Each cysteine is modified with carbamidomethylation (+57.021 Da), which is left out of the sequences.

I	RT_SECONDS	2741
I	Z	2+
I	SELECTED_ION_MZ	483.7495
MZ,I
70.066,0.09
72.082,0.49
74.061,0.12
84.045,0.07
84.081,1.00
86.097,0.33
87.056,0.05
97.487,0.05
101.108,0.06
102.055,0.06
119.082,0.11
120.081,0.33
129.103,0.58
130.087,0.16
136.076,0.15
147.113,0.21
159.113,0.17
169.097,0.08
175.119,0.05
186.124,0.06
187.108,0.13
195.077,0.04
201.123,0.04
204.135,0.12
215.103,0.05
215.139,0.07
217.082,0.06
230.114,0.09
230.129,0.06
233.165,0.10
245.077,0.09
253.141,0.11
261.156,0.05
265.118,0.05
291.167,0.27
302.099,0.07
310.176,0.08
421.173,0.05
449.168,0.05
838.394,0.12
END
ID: KGEDFVSGK (confidence 99%)
Modified residues: none | Bonds covered: 5 of 8 | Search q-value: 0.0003 | Precursor neutral mass: 965.484 Da | Residues the ladder does not order: E3-V6
Fragment annotation: 72.082 immonium V; 84.045 immonium E-H2O; 84.081 immonium K-NH3; 101.108 a1; 102.055 immonium E; 120.081 immonium F; 129.103 y1-H2O; 130.087 y1-NH3; 147.113 y1; 169.097 b2-NH3; 186.124 b2; 187.108 y2-NH3; 204.135 y2; 291.167 y3; 302.099 int. GED; 449.168 int. GEDF; 838.394 y8

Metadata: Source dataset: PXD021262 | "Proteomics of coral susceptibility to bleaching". Experimental condition: organism: Montipora capitata; material: coral tissue and skeletal matrix. The digest was prepared with trypsin. Instrument = Q Exactive; fragmentation = HCD.